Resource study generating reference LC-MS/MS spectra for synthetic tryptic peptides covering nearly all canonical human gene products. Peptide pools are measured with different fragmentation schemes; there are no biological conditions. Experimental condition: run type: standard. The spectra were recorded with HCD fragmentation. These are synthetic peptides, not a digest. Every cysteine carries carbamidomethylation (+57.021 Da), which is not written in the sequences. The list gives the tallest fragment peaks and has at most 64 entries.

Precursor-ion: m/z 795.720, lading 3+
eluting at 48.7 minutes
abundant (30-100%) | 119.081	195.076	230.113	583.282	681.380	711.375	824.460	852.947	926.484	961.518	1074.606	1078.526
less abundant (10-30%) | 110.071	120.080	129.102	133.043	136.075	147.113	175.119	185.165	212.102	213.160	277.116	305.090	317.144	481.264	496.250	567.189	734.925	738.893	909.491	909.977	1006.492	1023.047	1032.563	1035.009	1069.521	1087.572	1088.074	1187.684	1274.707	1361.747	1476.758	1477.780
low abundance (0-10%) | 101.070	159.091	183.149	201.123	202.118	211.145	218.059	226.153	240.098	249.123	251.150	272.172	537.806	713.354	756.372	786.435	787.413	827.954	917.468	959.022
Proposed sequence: TQSGCFDLDSSLLHLKSFSSR
ID confidence: almost certain, 99%
Competing matches: none close
Share of listed intensity explained: 66% | Backbone bonds with an ion: 16 of 20 | Precursor neutral mass: 2384.138 Da | Stretches of unproven order: T1-Q2, D7-L8, F18-S20
Peak assignments: 101.070 imm. Q, 110.071 imm. H, 120.080 imm. F, 133.043 imm. C(cam), 175.119 y1, 201.123 internal-SL, 202.118 a2, 212.102 b2-H2O, 218.059 internal-GC, 230.113 b2, 251.150 internal-LH, 305.090 internal-SGC, 317.144 b3, 481.264 y8++, 496.250 y4, 537.806 y9++, 583.282 y5, 681.380 y12++, 711.375 y6, 738.893 y13++, 786.435 y14-H2O++, 824.460 y7, 852.947 y15++, 917.468 y16-H2O++, 926.484 y16++, 961.518 y8, 1006.492 y17++, 1035.009 y18++, 1069.521 y19-H2O++, 1074.606 y9, 1078.526 y19++, 1187.684 y10, 1274.707 y11, 1361.747 y12